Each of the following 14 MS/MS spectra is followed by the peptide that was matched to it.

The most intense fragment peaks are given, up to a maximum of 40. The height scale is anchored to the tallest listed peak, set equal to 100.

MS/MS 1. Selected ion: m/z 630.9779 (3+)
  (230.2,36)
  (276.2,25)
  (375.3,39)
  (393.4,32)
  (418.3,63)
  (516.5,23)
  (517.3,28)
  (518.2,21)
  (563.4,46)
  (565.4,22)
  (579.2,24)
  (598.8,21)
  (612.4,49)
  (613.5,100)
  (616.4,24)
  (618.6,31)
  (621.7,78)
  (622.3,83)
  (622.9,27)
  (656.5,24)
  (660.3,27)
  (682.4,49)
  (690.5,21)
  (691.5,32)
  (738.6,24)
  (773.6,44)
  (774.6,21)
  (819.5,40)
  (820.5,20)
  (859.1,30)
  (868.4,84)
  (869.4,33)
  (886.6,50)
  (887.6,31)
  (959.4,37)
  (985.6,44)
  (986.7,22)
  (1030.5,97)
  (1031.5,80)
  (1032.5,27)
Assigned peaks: 563.4 -> y4, 691.5 -> y5 +Q, 819.5 -> y7 +GA, 660.3 -> y11++, 959.4 -> b8, 565.4 -> b10++ +LG, 738.6 -> b13++ +AQF, 859.1 -> b15++ +QI, 820.5 -> y7 M+1
Likeliest peptide: INTEDEQELGAQFQIR
Match confidence: high, 90%

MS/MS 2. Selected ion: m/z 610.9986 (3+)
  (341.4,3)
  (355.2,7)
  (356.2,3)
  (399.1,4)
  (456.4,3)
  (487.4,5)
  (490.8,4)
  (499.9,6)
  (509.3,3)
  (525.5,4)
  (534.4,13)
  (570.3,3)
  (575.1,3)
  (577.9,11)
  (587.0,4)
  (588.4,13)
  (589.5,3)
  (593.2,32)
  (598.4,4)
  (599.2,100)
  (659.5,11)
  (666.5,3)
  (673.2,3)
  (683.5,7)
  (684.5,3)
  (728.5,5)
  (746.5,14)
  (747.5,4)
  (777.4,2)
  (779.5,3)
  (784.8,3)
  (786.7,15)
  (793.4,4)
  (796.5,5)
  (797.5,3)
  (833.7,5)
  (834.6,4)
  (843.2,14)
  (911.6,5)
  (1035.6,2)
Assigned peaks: 487.4 -> y4, 588.4 -> y5 +T, 659.5 -> y6 +A, 833.7 -> y8 +SS, 1035.6 -> y10 +DS, 575.1 -> y11++ +L, 341.4 -> b3 +LNL, 570.3 -> b5 +ND, 683.5 -> b6 +L, 796.5 -> b7 +L, 911.6 -> b8 +D, 456.4 -> b8++, 499.9 -> b9++ +S, 587.0 -> b11++ +SS, 786.7 -> b15++, 843.2 -> b16++ +L, 728.5 -> y7-H2O, 779.5 -> b7-NH3, 490.8 -> b9-H2O++, 534.4 -> b10-H2O++, 577.9 -> b11-H2O++, 777.4 -> b15-H2O++, 589.5 -> y5 M+1, 684.5 -> b6 M+1, 797.5 -> b7 M+1
Likeliest peptide: LNLNDLLDSSSATNILK
Match confidence: very high, 99%

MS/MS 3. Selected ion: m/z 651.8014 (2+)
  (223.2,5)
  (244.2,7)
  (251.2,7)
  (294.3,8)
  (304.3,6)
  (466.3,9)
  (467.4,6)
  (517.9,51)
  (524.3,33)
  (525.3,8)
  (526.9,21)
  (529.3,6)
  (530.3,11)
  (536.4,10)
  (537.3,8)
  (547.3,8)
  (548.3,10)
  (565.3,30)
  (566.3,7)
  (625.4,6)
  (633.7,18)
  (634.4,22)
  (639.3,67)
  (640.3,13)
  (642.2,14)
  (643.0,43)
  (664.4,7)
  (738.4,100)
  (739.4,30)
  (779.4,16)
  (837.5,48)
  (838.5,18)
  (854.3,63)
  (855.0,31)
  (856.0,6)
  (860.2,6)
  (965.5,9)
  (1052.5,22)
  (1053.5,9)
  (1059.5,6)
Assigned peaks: 304.3 -> y2 +ER, 524.3 -> y4 +GY, 639.3 -> y5 +D, 738.4 -> y6 +V, 837.5 -> y7 +V, 965.5 -> y8 +Q, 1052.5 -> y9 +S, 526.9 -> y9++, 251.2 -> b2 +YS, 466.3 -> b4 +SQ, 565.3 -> b5 +V, 664.4 -> b6 +V, 779.4 -> b7 +D, 517.9 -> y9-H2O++, 547.3 -> b5-H2O, 548.3 -> b5-NH3, 223.2 -> a2, 643.0 -> prec-H2O++, 525.3 -> y4 M+1, 566.3 -> b5 M+1, 640.3 -> y5 M+1, 739.4 -> y6 M+1, 838.5 -> y7 M+1, 1053.5 -> y9 M+1
Likeliest peptide: YSSQVVDGYER
Match confidence: very high, 99%

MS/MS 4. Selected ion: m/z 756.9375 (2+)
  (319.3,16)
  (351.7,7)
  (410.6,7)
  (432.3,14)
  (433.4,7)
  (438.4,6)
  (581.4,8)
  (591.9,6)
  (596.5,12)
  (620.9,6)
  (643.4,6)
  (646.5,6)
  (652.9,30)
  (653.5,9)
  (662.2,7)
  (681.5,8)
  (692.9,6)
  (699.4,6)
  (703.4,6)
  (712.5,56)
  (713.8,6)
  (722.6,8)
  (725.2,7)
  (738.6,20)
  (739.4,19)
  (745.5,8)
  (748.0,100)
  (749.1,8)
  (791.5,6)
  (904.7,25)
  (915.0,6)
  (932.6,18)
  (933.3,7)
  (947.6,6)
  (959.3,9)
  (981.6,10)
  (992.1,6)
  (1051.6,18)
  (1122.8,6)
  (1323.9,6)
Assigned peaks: 722.6 -> y7, 932.6 -> y9 +PL, 581.4 -> b5, 791.5 -> b7 +PL, 904.7 -> b8 +L, 1051.6 -> b9 +F, 1122.8 -> b10 +A, 748.0 -> prec-H2O++
Likeliest peptide: LPEQLPLLFASLTA
Match confidence: high, 90%

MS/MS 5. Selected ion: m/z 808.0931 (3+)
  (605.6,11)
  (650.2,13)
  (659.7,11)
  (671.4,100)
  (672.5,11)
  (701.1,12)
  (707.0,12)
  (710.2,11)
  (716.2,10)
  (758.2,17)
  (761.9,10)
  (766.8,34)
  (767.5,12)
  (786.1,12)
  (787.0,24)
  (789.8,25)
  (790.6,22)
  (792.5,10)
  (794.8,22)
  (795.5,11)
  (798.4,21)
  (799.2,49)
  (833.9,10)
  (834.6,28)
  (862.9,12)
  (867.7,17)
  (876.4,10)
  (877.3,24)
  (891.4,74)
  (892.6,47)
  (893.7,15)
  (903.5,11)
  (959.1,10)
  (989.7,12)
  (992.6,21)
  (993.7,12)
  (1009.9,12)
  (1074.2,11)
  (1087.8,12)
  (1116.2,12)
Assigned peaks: 671.4 -> y6, 834.6 -> y7 +Y, 891.4 -> y8 +G, 992.6 -> y9 +T, 659.7 -> b13++, 716.2 -> b14++ +L, 766.8 -> b15++ +T, 1074.2 -> b21++, 672.5 -> y6 M+1, 993.7 -> y9 M+1
Likeliest peptide: ILKPM(ox)SGESSSLALTGYPQGLTR
Match confidence: high, 90%

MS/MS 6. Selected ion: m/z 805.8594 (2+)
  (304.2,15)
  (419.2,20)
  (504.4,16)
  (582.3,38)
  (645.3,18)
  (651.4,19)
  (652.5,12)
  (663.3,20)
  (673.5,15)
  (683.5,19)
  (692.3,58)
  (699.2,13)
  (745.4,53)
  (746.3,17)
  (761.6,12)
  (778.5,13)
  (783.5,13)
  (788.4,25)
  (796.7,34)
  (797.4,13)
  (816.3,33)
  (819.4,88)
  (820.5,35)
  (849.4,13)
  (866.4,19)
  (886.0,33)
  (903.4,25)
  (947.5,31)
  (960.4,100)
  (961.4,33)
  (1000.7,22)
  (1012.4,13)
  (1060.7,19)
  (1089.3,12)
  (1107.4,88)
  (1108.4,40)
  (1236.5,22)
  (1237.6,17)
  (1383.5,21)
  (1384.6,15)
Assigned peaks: 304.2 -> y2 +ER, 419.2 -> y3 +D, 582.3 -> y4 +Y, 745.4 -> y5 +Y, 816.3 -> y6 +A, 903.4 -> y7 +S, 960.4 -> y8 +G, 1107.4 -> y9 +F, 1236.5 -> y10 +E, 1383.5 -> y11 +F, 692.3 -> y11++, 504.4 -> b4, 651.4 -> b5 +F, 866.4 -> b8 +GSA, 849.4 -> b8-NH3, 1012.4 -> b9-NH3, 796.7 -> prec-H2O++, 746.3 -> y5 M+1, 961.4 -> y8 M+1, 1108.4 -> y9 M+1, 1237.6 -> y10 M+1, 1384.6 -> y11 M+1
Likeliest peptide: LNFEFGSAYYDER
Match confidence: very high, 99%

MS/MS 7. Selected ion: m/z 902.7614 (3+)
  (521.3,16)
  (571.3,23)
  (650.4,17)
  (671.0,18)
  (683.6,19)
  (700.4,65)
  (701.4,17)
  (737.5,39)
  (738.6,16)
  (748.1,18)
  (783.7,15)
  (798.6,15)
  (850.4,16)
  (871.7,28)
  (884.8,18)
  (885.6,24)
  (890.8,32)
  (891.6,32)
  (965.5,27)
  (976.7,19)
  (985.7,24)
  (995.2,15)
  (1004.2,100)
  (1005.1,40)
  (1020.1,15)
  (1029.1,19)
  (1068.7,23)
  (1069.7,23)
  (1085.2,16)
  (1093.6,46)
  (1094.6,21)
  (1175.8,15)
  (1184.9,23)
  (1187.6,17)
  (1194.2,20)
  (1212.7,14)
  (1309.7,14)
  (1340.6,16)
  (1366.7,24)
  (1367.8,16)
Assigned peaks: 521.3 -> y5, 650.4 -> y6 +E, 737.5 -> y7 +S, 850.4 -> y8 +L, 965.5 -> y9 +D, 1093.6 -> y10 +Q, 1309.7 -> y12 +SE, 1366.7 -> y13 +G, 748.1 -> y14++ +Q, 783.7 -> y15++ +A, 891.6 -> y17++ +SE, 1004.2 -> y19++ +PQ, 1068.7 -> y20++ +E, 571.3 -> b5, 700.4 -> b6 +E, 1212.7 -> b11, 1340.6 -> b12 +Q, 671.0 -> b12++, 871.7 -> b16++, 985.7 -> b18++ +DL, 1029.1 -> b19++ +S, 995.2 -> y19-H2O++, 798.6 -> b15-H2O++, 976.7 -> b18-H2O++, 1020.1 -> b19-H2O++, 701.4 -> b6 M+1, 738.6 -> y7 M+1, 1094.6 -> y10 M+1, 1367.8 -> y13 M+1
Likeliest peptide: KSQNIEPQSEAQGSEQDLSESLSSK
Match confidence: very high, 99%

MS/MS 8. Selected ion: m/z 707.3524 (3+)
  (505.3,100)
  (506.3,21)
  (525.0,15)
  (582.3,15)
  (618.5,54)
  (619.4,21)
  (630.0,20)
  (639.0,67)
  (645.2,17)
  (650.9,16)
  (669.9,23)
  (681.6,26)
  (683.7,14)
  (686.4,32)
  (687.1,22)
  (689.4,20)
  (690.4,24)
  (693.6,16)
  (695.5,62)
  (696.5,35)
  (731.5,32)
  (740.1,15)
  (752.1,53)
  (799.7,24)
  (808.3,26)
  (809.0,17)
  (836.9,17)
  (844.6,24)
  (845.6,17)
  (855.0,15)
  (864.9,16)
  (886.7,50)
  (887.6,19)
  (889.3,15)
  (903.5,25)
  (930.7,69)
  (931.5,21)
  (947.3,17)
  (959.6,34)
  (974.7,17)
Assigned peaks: 505.3 -> y5, 618.5 -> y6 +L, 731.5 -> y7 +L, 844.6 -> y8 +L, 959.6 -> y9 +D, 930.7 -> y18++, 525.0 -> b10++, 639.0 -> b12++ +ID, 695.5 -> b13++ +L, 752.1 -> b14++ +L, 836.9 -> b16++ +LG, 886.7 -> b17++ +V, 630.0 -> b12-H2O++, 686.4 -> b13-H2O++, 799.7 -> b15-H2O++, 506.3 -> y5 M+1
Likeliest peptide: IM(ox)DGEGKADDIDLLLGVSDK
Match confidence: very high, 99%

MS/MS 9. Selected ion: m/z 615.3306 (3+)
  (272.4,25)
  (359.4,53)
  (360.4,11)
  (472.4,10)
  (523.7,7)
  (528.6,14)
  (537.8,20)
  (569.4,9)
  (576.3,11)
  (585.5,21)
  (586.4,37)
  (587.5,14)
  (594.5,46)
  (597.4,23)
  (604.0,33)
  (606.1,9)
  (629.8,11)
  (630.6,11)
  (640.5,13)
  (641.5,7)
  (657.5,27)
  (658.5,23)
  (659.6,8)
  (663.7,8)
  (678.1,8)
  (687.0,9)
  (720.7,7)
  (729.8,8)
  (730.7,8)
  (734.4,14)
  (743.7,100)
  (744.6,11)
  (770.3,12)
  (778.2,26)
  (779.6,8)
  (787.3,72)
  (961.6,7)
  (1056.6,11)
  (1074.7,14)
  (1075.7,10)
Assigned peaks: 272.4 -> y2 +PR, 359.4 -> y3 +S, 472.4 -> y4 +L, 586.4 -> y5 +N, 657.5 -> y6 +A, 528.6 -> y10++, 961.6 -> b9, 1074.7 -> b10 +L, 594.5 -> b11++ +L, 687.0 -> b13++ +AN, 743.7 -> b14++ +L, 787.3 -> b15++ +S, 640.5 -> y6-NH3, 1056.6 -> b10-H2O, 585.5 -> b11-H2O++, 678.1 -> b13-H2O++, 778.2 -> b15-H2O++, 569.4 -> b5-H2O or y5-NH3, 629.8 -> y12++ or b12++, 360.4 -> y3 M+1, 1075.7 -> b10 M+1
Likeliest peptide: ESLKETTGDLLANLSPR
Match confidence: very high, 99%

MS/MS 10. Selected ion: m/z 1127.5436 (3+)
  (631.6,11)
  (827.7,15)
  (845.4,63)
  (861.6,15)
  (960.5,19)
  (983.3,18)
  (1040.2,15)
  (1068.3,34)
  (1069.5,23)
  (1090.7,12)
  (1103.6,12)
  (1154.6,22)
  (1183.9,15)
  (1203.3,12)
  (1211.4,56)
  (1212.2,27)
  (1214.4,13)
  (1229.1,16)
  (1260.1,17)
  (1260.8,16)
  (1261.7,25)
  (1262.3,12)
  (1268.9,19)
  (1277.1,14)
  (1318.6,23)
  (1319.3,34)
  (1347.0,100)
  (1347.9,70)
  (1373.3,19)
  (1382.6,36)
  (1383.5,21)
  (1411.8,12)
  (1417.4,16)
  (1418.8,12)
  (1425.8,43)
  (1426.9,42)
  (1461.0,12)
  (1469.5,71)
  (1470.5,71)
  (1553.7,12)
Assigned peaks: 845.4 -> y9, 983.3 -> y20++, 1068.3 -> y22++ +GL, 1260.8 -> y26++, 1318.6 -> y27++ +D, 1347.0 -> y28++ +G, 1382.6 -> y29++ +A, 1425.8 -> y30++ +S, 1469.5 -> y31++ +S, 861.6 -> b10, 1268.9 -> b27++, 1373.3 -> y29-H2O++, 1103.6 -> a13, 960.5 -> y10 or b11, 1211.4 -> y25++ or b26++
Likeliest peptide: SGLSVSSAGDVNGDGLDDLIVGAHLADPSGTNNAGK
Match confidence: high, 90%

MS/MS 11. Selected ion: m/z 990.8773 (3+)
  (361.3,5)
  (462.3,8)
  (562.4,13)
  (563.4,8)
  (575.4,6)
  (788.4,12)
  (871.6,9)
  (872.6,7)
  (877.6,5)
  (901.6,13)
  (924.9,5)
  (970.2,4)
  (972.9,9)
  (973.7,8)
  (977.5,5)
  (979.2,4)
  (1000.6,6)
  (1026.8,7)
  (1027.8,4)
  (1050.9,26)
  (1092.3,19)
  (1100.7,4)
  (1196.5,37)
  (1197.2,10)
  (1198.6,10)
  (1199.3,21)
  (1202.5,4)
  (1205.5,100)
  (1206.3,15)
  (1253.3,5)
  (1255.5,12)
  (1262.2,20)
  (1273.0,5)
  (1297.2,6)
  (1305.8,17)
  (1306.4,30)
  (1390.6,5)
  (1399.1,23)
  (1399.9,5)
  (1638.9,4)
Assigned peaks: 361.3 -> y3 +GER, 462.3 -> y4 +T, 575.4 -> y5 +L, 788.4 -> y7 +NV, 901.6 -> y8 +L, 1000.6 -> y9 +V, 1050.9 -> y20++, 1205.5 -> y23++ +PLV, 562.4 -> b5, 871.6 -> b8 +PLV, 1092.3 -> b21++, 1255.5 -> b24++ +NVL, 1305.8 -> b25++ +T, 1399.1 -> b27++ +GE, 1196.5 -> y23-H2O++, 1026.8 -> b20-H2O++, 1198.6 -> b23++ or y11-NH3
Likeliest peptide: DLGYIPLVTPTSQIVGTQSVLNVLTGER
Match confidence: high, 90%

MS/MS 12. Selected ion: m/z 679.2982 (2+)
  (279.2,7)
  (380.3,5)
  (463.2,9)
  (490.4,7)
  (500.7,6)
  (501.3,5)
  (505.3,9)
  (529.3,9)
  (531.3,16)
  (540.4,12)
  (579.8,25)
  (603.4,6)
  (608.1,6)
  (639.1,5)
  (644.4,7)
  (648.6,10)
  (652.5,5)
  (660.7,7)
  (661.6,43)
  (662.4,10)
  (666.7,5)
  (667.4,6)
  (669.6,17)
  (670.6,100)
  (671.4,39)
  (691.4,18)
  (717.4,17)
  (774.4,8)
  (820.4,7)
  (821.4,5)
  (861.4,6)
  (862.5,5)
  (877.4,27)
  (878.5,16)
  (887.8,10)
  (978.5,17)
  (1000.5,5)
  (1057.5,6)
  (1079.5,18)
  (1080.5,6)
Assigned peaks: 505.3 -> y5, 691.4 -> y6 +W, 820.4 -> y7 +E, 877.4 -> y8 +G, 978.5 -> y9 +T, 1079.5 -> y10 +T, 540.4 -> y10++, 279.2 -> b2 +YD, 380.3 -> b3 +T, 667.4 -> b6 +TGE, 531.3 -> y10-H2O++, 463.2 -> b4-H2O, 670.6 -> prec-H2O++, 878.5 -> y8 M+1, 1080.5 -> y10 M+1
Likeliest peptide: YDTTGEWDAATK
Match confidence: very high, 99%

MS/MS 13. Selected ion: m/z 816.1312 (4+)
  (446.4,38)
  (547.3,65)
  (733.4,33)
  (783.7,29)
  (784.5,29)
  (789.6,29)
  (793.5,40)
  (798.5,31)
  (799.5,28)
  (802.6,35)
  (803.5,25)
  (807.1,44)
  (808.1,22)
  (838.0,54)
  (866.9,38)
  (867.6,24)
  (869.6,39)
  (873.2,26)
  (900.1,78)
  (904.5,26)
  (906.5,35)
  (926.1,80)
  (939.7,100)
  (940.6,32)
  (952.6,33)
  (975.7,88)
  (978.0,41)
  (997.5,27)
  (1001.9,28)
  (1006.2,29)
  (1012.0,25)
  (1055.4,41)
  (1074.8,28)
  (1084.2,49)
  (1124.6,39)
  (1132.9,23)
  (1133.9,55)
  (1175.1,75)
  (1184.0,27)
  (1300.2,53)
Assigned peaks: 446.4 -> y5, 547.3 -> y6 +T, 733.4 -> y8 +SV, 997.5 -> y10 +TY, 1012.0 -> y30+++, 906.5 -> b8, 1055.4 -> b20++, 1132.9 -> b22++ +GV, 1184.0 -> b23++ +T, 802.6 -> b16-H2O++, 1074.8 -> b21-H2O++
Likeliest peptide: VETSVQVYDAQATDGGDKDEGVTYSVTGGANK
Match confidence: high, 90%

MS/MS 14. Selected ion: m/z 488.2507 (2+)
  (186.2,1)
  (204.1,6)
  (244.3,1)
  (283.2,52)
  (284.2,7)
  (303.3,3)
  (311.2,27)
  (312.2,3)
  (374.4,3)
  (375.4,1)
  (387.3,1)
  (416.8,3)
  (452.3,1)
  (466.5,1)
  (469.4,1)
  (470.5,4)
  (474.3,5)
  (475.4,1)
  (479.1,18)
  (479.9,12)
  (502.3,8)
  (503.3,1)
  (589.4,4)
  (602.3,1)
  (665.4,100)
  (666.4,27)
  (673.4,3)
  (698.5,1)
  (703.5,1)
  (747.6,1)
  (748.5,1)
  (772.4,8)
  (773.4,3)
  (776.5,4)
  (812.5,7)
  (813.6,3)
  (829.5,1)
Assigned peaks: 204.1 -> y2 +GK, 303.3 -> y3 +V, 374.4 -> y4 +A, 502.3 -> y5 +Q, 665.4 -> y6 +Y, 311.2 -> b2 +YF, 474.3 -> b3 +Y, 602.3 -> b4 +Q, 673.4 -> b5 +A, 772.4 -> b6 +V, 829.5 -> b7 +G, 283.2 -> a2, 479.1 -> prec-H2O++, 375.4 -> y4 M+1, 475.4 -> b3 M+1, 503.3 -> y5 M+1, 666.4 -> y6 M+1, 773.4 -> b6 M+1
Likeliest peptide: YFYQAVGK
Match confidence: very high, 99%

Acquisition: The study covers Bathymodiolus thermophilus and Bathymodiolus azoricus. Recorded for this sample: material: gill tissue. The protein sample was treated with trypsin for digestion. The fragment scans are low resolution (about ±0.5 m/z).